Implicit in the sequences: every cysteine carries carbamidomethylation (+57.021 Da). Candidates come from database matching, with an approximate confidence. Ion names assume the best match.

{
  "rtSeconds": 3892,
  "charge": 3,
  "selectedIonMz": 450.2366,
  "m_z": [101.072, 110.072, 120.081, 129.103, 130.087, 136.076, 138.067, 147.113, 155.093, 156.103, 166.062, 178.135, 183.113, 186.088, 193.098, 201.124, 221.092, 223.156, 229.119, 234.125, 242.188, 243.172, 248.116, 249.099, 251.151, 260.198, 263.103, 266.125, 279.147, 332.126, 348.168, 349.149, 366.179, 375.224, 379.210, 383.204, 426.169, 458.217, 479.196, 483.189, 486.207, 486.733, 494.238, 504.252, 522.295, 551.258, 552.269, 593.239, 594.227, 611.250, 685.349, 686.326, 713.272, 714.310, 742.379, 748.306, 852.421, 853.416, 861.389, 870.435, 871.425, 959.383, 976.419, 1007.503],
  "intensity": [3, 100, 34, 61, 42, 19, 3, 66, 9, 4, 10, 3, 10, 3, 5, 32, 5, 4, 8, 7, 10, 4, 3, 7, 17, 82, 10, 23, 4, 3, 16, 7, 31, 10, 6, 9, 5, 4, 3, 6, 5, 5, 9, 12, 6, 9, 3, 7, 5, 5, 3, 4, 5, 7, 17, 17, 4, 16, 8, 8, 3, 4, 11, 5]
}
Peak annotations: y(1) +K at 147.113 | y(2) +L at 260.198 | y(3) +D at 375.224 | y(4) +F at 522.295 | y(5) +Y at 685.349 | y(6) +G at 742.379 | y(7) +Q at 870.435 | y(8) +H at 1007.503 | y(8)++ at 504.252 | b(2) +ID at 229.119 | y(1)-H2O at 129.103 | y(1)-NH3 at 130.087 | y(2)-H2O at 242.188 | y(2)-NH3 at 243.172 | y(7)-H2O at 852.421 | y(7)-NH3 at 853.416 | a(2) at 201.124 | int. QG at 186.088 | int. GY-CO at 193.098 | int. GY at 221.092 | int. IH-CO at 223.156 | int. IH at 251.151 | int. FD at 263.103 | int. HQ at 266.125 | int. QGY at 349.149 | int. DIH at 366.179 | int. IHQ at 379.210 | int. YFD at 426.169 | int. GYFD at 483.189 | int. HQGY at 486.207 | int. DIHQ at 494.238 | Q immonium at 101.072 | H immonium at 110.072 | F immonium at 120.081 | Y immonium at 136.076
Possible peptides:
  IDIHQGYFDLK (prob. 99%)
Modified residues: none
Calculated monoisotopic mass: 1347.6823 Da
Share of listed intensity explained: 78%
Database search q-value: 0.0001

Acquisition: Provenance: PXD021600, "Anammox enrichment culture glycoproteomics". Species listed for the study: Candidatus Kuenenia stuttgartensis and Candidatus Brocadia sapporoensis. Sample conditions: material: enrichment culture biomass. The protease used was trypsin. Measured on Q Exactive (HCD).